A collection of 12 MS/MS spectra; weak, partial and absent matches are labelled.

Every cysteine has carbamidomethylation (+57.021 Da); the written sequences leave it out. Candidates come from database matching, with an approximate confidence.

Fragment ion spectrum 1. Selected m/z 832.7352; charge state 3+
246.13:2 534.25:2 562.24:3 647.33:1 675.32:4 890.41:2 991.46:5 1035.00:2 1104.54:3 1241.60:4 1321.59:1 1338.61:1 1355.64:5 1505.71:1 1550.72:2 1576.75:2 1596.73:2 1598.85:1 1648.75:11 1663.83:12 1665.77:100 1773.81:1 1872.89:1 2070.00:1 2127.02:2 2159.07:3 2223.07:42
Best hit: CLPGPVVSM(ox)AGHGEQLCIVYHR (possible)
Assignments:
246.13 2 a2
534.25 2 ?
562.24 3 ?
647.33 1 ?
675.32 4 ?
890.41 2 ?
991.46 5 ?
1035.00 2 y18^2
1104.54 3 ?
1241.60 4 ?
1321.59 1 ?
1338.61 1 ?
1355.64 5 ?
1505.71 1 ?
1550.72 2 ?
1576.75 2 ?
1596.73 2 ?
1598.85 1 ?
1648.75 11 ?
1663.83 12 ?
1665.77 100 ?
1773.81 1 y15
1872.89 1 y16
2070.00 1 ?
2127.02 2 ?
2159.07 3 y20-64
2223.07 42 y20

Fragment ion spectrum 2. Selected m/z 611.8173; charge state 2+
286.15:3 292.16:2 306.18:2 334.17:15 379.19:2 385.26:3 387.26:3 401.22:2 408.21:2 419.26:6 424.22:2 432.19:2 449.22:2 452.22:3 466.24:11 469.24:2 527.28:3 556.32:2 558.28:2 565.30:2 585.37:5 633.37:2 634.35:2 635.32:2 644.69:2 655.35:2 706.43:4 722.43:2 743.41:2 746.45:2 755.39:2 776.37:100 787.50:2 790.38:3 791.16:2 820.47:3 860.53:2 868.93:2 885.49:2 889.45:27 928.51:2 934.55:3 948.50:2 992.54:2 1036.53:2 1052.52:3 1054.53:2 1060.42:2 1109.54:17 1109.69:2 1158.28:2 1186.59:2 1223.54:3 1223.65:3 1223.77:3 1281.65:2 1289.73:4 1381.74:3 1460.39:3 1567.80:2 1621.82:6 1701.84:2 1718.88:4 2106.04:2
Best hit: LGYIYFYQR (confident)
PTMs: none; Molecular formula: C61H83N13O14; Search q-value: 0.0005
Assignments:
286.15 3 y2-17
292.16 2 ?
306.18 2 ?
334.17 15 b3
379.19 2 ?
385.26 3 ?
387.26 3 ?
401.22 2 ?
408.21 2 ?
419.26 6 ?
424.22 2 internal IYF
432.19 2 ?
449.22 2 y3-17
452.22 3 ?
466.24 11 y3
469.24 2 ?
527.28 3 ?
556.32 2 ?
558.28 2 ?
565.30 2 ?
585.37 5 ?
633.37 2 ?
634.35 2 ?
635.32 2 ?
644.69 2 ?
655.35 2 ?
706.43 4 ?
722.43 2 ?
743.41 2 ?
746.45 2 ?
755.39 2 ?
776.37 100 y5
787.50 2 ?
790.38 3 ?
791.16 2 ?
820.47 3 ?
860.53 2 ?
868.93 2 ?
885.49 2 ?
889.45 27 y6
928.51 2 ?
934.55 3 ?
948.50 2 ?
992.54 2 ?
1036.53 2 ?
1052.52 3 y7
1054.53 2 ?
1060.42 2 ?
1109.54 17 y8
1109.69 2 ?
1158.28 2 ?
1186.59 2 ?
1223.54 3 ?
1223.65 3 ?
1223.77 3 ?
1281.65 2 ?
1289.73 4 ?
1381.74 3 ?
1460.39 3 ?
1567.80 2 ?
1621.82 6 ?
1701.84 2 ?
1718.88 4 ?
2106.04 2 ?

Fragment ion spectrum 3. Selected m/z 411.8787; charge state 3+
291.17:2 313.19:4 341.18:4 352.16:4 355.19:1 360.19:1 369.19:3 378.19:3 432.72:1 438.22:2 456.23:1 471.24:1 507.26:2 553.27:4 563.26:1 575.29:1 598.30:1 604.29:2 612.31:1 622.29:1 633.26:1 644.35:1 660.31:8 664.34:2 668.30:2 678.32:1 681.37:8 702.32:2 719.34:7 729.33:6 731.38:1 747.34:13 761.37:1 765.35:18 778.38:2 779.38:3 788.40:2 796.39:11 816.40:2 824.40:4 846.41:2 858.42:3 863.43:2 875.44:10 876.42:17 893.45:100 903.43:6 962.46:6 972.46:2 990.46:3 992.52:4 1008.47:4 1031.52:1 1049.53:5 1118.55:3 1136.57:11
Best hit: SPGPGPSPTPRSP (possible)
Assignments:
291.17 2 ?
313.19 4 ?
341.18 4 ?
352.16 4 ?
355.19 1 ?
360.19 1 ?
369.19 3 ?
378.19 3 ?
432.72 1 ?
438.22 2 ?
456.23 1 ?
471.24 1 ?
507.26 2 b11-18^2
553.27 4 ?
563.26 1 ?
575.29 1 ?
598.30 1 ?
604.29 2 ?
612.31 1 ?
622.29 1 ?
633.26 1 ?
644.35 1 ?
660.31 8 ?
664.34 2 ?
668.30 2 ?
678.32 1 ?
681.37 8 ?
702.32 2 ?
719.34 7 ?
729.33 6 ?
731.38 1 ?
747.34 13 ?
761.37 1 ?
765.35 18 ?
778.38 2 b9
779.38 3 ?
788.40 2 ?
796.39 11 ?
816.40 2 ?
824.40 4 ?
846.41 2 ?
858.42 3 ?
863.43 2 ?
875.44 10 b10
876.42 17 ?
893.45 100 ?
903.43 6 ?
962.46 6 ?
972.46 2 ?
990.46 3 ?
992.52 4 y10
1008.47 4 ?
1031.52 1 b11
1049.53 5 y11
1118.55 3 b12
1136.57 11 ?

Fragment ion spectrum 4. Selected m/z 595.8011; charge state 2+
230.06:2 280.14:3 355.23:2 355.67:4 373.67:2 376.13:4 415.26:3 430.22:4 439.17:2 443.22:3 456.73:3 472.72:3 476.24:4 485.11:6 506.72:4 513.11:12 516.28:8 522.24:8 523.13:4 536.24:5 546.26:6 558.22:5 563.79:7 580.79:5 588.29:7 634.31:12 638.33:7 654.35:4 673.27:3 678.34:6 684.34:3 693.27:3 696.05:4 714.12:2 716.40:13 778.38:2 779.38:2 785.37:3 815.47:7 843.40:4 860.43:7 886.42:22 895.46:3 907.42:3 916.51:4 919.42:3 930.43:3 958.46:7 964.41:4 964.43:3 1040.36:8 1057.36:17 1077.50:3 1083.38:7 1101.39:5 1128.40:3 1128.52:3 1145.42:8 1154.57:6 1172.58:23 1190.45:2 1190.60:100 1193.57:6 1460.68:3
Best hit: CNTVTVNLNR (likely)
Assignments:
230.06 2 ?
280.14 3 ?
355.23 2 ?
355.67 4 ?
373.67 2 ?
376.13 4 b3
415.26 3 ?
430.22 4 ?
439.17 2 ?
443.22 3 ?
456.73 3 ?
472.72 3 ?
476.24 4 ?
485.11 6 ?
506.72 4 ?
513.11 12 ?
516.28 8 y4
522.24 8 ?
523.13 4 ?
536.24 5 ?
546.26 6 ?
558.22 5 ?
563.79 7 ?
580.79 5 ?
588.29 7 ?
634.31 12 ?
638.33 7 ?
654.35 4 ?
673.27 3 ?
678.34 6 ?
684.34 3 ?
693.27 3 ?
696.05 4 ?
714.12 2 ?
716.40 13 y6
778.38 2 ?
779.38 2 ?
785.37 3 ?
815.47 7 y7
843.40 4 ?
860.43 7 ?
886.42 22 ?
895.46 3 ?
907.42 3 ?
916.51 4 y8
919.42 3 ?
930.43 3 ?
958.46 7 ?
964.41 4 ?
964.43 3 ?
1040.36 8 ?
1057.36 17 ?
1077.50 3 ?
1083.38 7 ?
1101.39 5 ?
1128.40 3 ?
1128.52 3 ?
1145.42 8 ?
1154.57 6 ?
1172.58 23 ?
1190.45 2 ?
1190.60 100 ?
1193.57 6 ?
1460.68 3 ?

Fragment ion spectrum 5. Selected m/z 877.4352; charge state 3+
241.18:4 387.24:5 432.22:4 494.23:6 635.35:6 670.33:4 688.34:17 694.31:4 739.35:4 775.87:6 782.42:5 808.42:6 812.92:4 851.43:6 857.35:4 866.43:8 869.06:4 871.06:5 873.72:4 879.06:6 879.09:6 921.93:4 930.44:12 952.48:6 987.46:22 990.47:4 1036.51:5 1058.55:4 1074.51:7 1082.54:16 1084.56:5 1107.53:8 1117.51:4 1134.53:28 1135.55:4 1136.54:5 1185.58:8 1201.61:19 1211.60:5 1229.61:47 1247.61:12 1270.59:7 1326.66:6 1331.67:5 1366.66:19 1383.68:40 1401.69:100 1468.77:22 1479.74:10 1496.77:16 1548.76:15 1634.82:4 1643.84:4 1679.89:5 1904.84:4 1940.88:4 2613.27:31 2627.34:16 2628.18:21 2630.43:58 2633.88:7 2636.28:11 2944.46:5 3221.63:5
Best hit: EAALHIFWNFPGIFGNQQQHYL (confident)
PTMs: none; Molecular formula: C126H172N32O31; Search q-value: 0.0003
Assignments:
241.18 4 ?
387.24 5 ?
432.22 4 y3
494.23 6 y8^2
635.35 6 b6
670.33 4 ?
688.34 17 y5
694.31 4 ?
739.35 4 ?
775.87 6 ?
782.42 5 b7
808.42 6 ?
812.92 4 ?
851.43 6 ?
857.35 4 ?
866.43 8 ?
869.06 4 ?
871.06 5 ?
873.72 4 ?
879.06 6 ?
879.09 6 ?
921.93 4 ?
930.44 12 y7
952.48 6 ?
987.46 22 y8
990.47 4 ?
1036.51 5 ?
1058.55 4 ?
1074.51 7 ?
1082.54 16 b9
1084.56 5 ?
1107.53 8 ?
1117.51 4 y9-17
1134.53 28 y9
1135.55 4 ?
1136.54 5 ?
1185.58 8 ?
1201.61 19 a10
1211.60 5 b10-18
1229.61 47 b10
1247.61 12 y10
1270.59 7 ?
1326.66 6 b11
1331.67 5 ?
1366.66 19 b12-17
1383.68 40 b12
1401.69 100 y12
1468.77 22 a13
1479.74 10 b13-17
1496.77 16 b13
1548.76 15 y13
1634.82 4 ?
1643.84 4 b14
1679.89 5 ?
1904.84 4 ?
1940.88 4 ?
2613.27 31 ?
2627.34 16 ?
2628.18 21 ?
2630.43 58 ?
2633.88 7 ?
2636.28 11 ?
2944.46 5 ?
3221.63 5 ?

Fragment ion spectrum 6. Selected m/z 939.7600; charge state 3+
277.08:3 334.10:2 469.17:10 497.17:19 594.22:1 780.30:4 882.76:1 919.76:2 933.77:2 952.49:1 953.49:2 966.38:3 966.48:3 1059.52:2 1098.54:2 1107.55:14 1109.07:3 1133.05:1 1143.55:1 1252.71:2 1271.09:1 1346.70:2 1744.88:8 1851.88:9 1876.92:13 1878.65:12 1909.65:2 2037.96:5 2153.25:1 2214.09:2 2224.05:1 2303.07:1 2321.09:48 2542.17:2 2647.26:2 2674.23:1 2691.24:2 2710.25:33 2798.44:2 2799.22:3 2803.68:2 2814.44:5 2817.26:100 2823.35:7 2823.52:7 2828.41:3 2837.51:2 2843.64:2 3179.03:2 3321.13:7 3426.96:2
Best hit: M(ox)EGYPWWP(ox)CLVYNHPFDGTFIR (unlikely); alternatively M(ox)EGYPWWPCLVYNH(ox)PFDGTFIR (unlikely)
The site of the modification is ambiguous.
Assignments for the first candidate:
277.08 3 b2
334.10 2 b3
469.17 10 a4
497.17 19 b4
594.22 1 b5
780.30 4 b6
882.76 1 ?
919.76 2 ?
933.77 2 ?
952.49 1 y8
953.49 2 y8 M+1
966.38 3 b7
966.48 3 ?
1059.52 2 ?
1098.54 2 ?
1107.55 14 ?
1109.07 3 ?
1133.05 1 ?
1143.55 1 ?
1252.71 2 ?
1271.09 1 y20^2
1346.70 2 ?
1744.88 8 ?
1851.88 9 y15
1876.92 13 ?
1878.65 12 ?
1909.65 2 ?
2037.96 5 y16
2153.25 1 ?
2214.09 2 ?
2224.05 1 y17
2303.07 1 y18-18
2321.09 48 y18
2542.17 2 ?
2647.26 2 ?
2674.23 1 ?
2691.24 2 ?
2710.25 33 ?
2798.44 2 ?
2799.22 3 ?
2803.68 2 ?
2814.44 5 ?
2817.26 100 p
2823.35 7 ?
2823.52 7 ?
2828.41 3 ?
2837.51 2 ?
2843.64 2 ?
3179.03 2 ?
3321.13 7 ?
3426.96 2 ?

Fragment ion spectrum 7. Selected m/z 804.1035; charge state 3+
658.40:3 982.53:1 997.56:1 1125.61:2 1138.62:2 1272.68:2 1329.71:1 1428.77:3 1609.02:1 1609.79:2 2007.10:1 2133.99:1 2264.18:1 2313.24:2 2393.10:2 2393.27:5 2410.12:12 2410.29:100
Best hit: PPRPPLPNQQFGVSLQHLQEK (probable)
PTMs: none; Molecular formula: C109H172N32O30; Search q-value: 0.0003
Assignments:
658.40 3 b6
982.53 1 y8
997.56 1 b9
1125.61 2 b10
1138.62 2 y10
1272.68 2 b11
1329.71 1 b12
1428.77 3 b13
1609.02 1 ?
1609.79 2 ?
2007.10 1 b18
2133.99 1 ?
2264.18 1 b20
2313.24 2 y20
2393.10 2 ?
2393.27 5 ?
2410.12 12 ?
2410.29 100 p

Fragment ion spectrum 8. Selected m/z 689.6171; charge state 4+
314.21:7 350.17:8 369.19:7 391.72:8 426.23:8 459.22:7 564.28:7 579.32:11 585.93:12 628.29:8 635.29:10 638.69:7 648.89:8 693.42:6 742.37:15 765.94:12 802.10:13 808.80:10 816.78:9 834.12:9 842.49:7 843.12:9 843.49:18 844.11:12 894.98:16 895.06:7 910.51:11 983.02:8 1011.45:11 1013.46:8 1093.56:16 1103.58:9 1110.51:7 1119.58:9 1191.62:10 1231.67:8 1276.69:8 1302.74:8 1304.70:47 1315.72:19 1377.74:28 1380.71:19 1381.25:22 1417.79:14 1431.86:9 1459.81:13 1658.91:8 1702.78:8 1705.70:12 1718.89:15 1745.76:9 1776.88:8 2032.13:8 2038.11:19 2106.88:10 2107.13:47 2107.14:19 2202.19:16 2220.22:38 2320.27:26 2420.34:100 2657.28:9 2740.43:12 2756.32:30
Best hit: DLTVLCH(ox)LEQLLLVTHLDLSHNR (unlikely)
Assignments:
314.21 7 ?
350.17 8 ?
369.19 7 ?
391.72 8 ?
426.23 8 ?
459.22 7 ?
564.28 7 ?
579.32 11 ?
585.93 12 ?
628.29 8 ?
635.29 10 ?
638.69 7 ?
648.89 8 ?
693.42 6 ?
742.37 15 ?
765.94 12 y13^2
802.10 13 ?
808.80 10 ?
816.78 9 ?
834.12 9 ?
842.49 7 ?
843.12 9 y21^3
843.49 18 ?
844.11 12 ?
894.98 16 ?
895.06 7 ?
910.51 11 ?
983.02 8 ?
1011.45 11 ?
1013.46 8 ?
1093.56 16 ?
1103.58 9 ?
1110.51 7 ?
1119.58 9 ?
1191.62 10 y10
1231.67 8 ?
1276.69 8 ?
1302.74 8 ?
1304.70 47 y11
1315.72 19 ?
1377.74 28 ?
1380.71 19 ?
1381.25 22 ?
1417.79 14 y12
1431.86 9 ?
1459.81 13 ?
1658.91 8 y14
1702.78 8 ?
1705.70 12 ?
1718.89 15 ?
1745.76 9 ?
1776.88 8 ?
2032.13 8 ?
2038.11 19 ?
2106.88 10 ?
2107.13 47 ?
2107.14 19 ?
2202.19 16 ?
2220.22 38 ?
2320.27 26 ?
2420.34 100 ?
2657.28 9 ?
2740.43 12 ?
2756.32 30 ?

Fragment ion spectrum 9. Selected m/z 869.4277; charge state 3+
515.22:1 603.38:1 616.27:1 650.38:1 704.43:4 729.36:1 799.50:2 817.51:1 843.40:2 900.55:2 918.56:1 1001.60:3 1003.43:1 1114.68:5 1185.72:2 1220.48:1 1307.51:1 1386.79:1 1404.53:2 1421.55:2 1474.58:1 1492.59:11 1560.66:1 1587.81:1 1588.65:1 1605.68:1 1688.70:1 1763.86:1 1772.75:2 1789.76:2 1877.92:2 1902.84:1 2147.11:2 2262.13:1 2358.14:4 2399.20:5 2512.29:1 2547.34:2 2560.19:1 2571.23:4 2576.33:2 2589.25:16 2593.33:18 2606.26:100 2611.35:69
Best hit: TFHETLNCCGSNALT(-h2o)TLTTTILR (likely); alternatively TFHETLNCCGSNALTT(-h2o)LTTTILR (unlikely)
The site of the modification is ambiguous.
Assignments for the first candidate:
515.22 1 b4
603.38 1 y5
616.27 1 b5
650.38 1 y12^2
704.43 4 y6
729.36 1 b6
799.50 2 y7-18
817.51 1 y7
843.40 2 b7
900.55 2 y8-18
918.56 1 y8
1001.60 3 y9
1003.43 1 b8
1114.68 5 y10
1185.72 2 y11
1220.48 1 b10
1307.51 1 b11
1386.79 1 y13
1404.53 2 b12-17
1421.55 2 b12
1474.58 1 b13-18
1492.59 11 b13
1560.66 1 ?
1587.81 1 ?
1588.65 1 b14-17
1605.68 1 b14
1688.70 1 b15
1763.86 1 y16
1772.75 2 b16-17
1789.76 2 b16
1877.92 2 y17
1902.84 1 b17
2147.11 2 ?
2262.13 1 ?
2358.14 4 y21
2399.20 5 ?
2512.29 1 ?
2547.34 2 ?
2560.19 1 ?
2571.23 4 ?
2576.33 2 ?
2589.25 16 ?
2593.33 18 ?
2606.26 100 p
2611.35 69 ?

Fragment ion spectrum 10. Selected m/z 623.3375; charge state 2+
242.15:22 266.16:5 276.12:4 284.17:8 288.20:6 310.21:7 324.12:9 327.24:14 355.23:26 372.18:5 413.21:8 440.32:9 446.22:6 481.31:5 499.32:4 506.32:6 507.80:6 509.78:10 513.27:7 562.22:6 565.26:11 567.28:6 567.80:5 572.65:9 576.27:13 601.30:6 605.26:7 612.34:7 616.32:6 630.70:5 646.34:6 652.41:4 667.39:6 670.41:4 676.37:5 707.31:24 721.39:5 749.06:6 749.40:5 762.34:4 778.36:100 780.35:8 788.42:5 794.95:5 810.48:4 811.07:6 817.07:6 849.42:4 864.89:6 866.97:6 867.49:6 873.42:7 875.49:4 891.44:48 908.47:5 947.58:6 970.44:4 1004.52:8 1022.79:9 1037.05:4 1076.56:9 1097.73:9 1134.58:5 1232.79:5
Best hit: LGALIAMYEHK (confident)
PTMs: none; Molecular formula: C57H92N14O15S; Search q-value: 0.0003
Assignments:
242.15 22 b3
266.16 5 y2-18
276.12 4 ?
284.17 8 y2
288.20 6 ?
310.21 7 ?
324.12 9 ?
327.24 14 a4
355.23 26 b4
372.18 5 ?
413.21 8 y3
440.32 9 ?
446.22 6 y7^2
481.31 5 ?
499.32 4 ?
506.32 6 ?
507.80 6 ?
509.78 10 ?
513.27 7 ?
562.22 6 ?
565.26 11 ?
567.28 6 ?
567.80 5 ?
572.65 9 ?
576.27 13 y4
601.30 6 ?
605.26 7 ?
612.34 7 ?
616.32 6 ?
630.70 5 ?
646.34 6 ?
652.41 4 ?
667.39 6 ?
670.41 4 ?
676.37 5 ?
707.31 24 y5
721.39 5 ?
749.06 6 ?
749.40 5 ?
762.34 4 ?
778.36 100 y6
780.35 8 ?
788.42 5 ?
794.95 5 ?
810.48 4 ?
811.07 6 ?
817.07 6 ?
849.42 4 ?
864.89 6 ?
866.97 6 ?
867.49 6 ?
873.42 7 y7-18
875.49 4 ?
891.44 48 y7
908.47 5 ?
947.58 6 ?
970.44 4 ?
1004.52 8 y8
1022.79 9 ?
1037.05 4 ?
1076.56 9 ?
1097.73 9 ?
1134.58 5 ?
1232.79 5 ?

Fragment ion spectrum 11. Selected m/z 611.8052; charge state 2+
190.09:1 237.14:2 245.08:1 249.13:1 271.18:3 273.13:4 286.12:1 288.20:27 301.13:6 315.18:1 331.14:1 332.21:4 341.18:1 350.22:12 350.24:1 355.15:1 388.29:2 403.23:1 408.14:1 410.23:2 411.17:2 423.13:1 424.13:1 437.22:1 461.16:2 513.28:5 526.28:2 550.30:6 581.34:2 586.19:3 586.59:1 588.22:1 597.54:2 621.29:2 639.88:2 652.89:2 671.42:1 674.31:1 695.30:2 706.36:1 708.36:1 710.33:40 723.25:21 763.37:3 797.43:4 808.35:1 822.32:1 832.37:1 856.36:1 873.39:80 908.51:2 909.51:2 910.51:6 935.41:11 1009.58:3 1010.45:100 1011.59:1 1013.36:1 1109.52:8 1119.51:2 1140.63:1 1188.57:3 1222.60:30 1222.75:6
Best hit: LVHYCFDLR (confident)
PTMs: only the fixed ones; Molecular formula: C56H83N15O14S; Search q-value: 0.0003
Assignments:
190.09 1 ?
237.14 2 internal VH
245.08 1 ?
249.13 1 ?
271.18 3 y2-17
273.13 4 internal HY-28
286.12 1 ?
288.20 27 y2
301.13 6 internal HY
315.18 1 ?
331.14 1 ?
332.21 4 b3-18
341.18 1 ?
350.22 12 b3
350.24 1 ?
355.15 1 ?
388.29 2 ?
403.23 1 y3
408.14 1 ?
410.23 2 ?
411.17 2 ?
423.13 1 internal CFD
424.13 1 ?
437.22 1 ?
461.16 2 internal HYC
513.28 5 b4
526.28 2 ?
550.30 6 y4
581.34 2 ?
586.19 3 internal YCFD
586.59 1 ?
588.22 1 ?
597.54 2 ?
621.29 2 ?
639.88 2 ?
652.89 2 ?
671.42 1 ?
674.31 1 ?
695.30 2 ?
706.36 1 ?
708.36 1 ?
710.33 40 y5
723.25 21 ?
763.37 3 ?
797.43 4 ?
808.35 1 ?
822.32 1 ?
832.37 1 ?
856.36 1 y6-17
873.39 80 y6
908.51 2 ?
909.51 2 ?
910.51 6 ?
935.41 11 b7
1009.58 3 ?
1010.45 100 y7
1011.59 1 ?
1013.36 1 ?
1109.52 8 y8
1119.51 2 ?
1140.63 1 ?
1188.57 3 ?
1222.60 30 p
1222.75 6 ?

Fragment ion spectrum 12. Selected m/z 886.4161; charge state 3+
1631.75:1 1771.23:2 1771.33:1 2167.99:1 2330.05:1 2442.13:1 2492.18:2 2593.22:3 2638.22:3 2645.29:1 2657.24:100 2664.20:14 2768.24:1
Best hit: DVLYHFNLSTSTHDFPAM(ox)FGDVK (unlikely)
Assignments:
1631.75 1 ?
1771.23 2 ?
1771.33 1 ?
2167.99 1 ?
2330.05 1 y20
2442.13 1 ?
2492.18 2 ?
2593.22 3 ?
2638.22 3 ?
2645.29 1 ?
2657.24 100 p
2664.20 14 ?
2768.24 1 ?

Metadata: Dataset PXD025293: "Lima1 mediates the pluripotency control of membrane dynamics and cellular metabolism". Taxon: Mus musculus. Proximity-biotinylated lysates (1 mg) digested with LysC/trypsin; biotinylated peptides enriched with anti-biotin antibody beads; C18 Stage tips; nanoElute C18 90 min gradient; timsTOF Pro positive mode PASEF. The peptides come from proteins digested with trypsin. Instrument used: timsTOF Pro. Processing: isotope clusters collapsed and converted to charge 1; other peaks left as measured.